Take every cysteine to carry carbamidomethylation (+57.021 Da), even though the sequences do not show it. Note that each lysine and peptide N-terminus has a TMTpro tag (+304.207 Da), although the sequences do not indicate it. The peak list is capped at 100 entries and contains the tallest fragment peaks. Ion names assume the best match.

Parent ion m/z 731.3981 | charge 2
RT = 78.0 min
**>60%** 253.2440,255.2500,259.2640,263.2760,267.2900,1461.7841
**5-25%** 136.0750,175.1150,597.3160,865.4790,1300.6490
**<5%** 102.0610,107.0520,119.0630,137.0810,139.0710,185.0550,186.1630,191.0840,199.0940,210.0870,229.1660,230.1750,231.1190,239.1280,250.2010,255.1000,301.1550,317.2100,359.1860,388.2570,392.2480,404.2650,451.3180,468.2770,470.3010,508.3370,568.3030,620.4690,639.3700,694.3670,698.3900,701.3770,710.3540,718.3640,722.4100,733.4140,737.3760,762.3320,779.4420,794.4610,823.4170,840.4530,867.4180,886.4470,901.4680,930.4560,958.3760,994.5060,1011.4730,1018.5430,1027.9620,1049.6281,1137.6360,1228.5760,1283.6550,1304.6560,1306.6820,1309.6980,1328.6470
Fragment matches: 451.32: y1, 508.34: y2, 639.37: y3, 865.48: y5, 994.51: y6, 468.28: b1, 597.32: b2, 694.37: b3, 823.42: b4, 1011.47: b6, 1461.78: precursor, 136.08: imm. Y
Possible peptides:
1. YEPEMGK, probability 0.60
2. other, probability 0.40
Observed mass: 1460.782 Da

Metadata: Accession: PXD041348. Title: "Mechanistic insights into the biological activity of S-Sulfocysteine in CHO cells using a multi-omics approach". Organism: Cricetulus griseus. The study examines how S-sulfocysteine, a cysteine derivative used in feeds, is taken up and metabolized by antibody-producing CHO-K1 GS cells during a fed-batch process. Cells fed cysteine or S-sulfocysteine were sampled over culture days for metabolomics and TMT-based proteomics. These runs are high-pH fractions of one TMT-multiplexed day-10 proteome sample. The digesting enzyme was trypsin. Spectra were acquired on timsTOF Pro.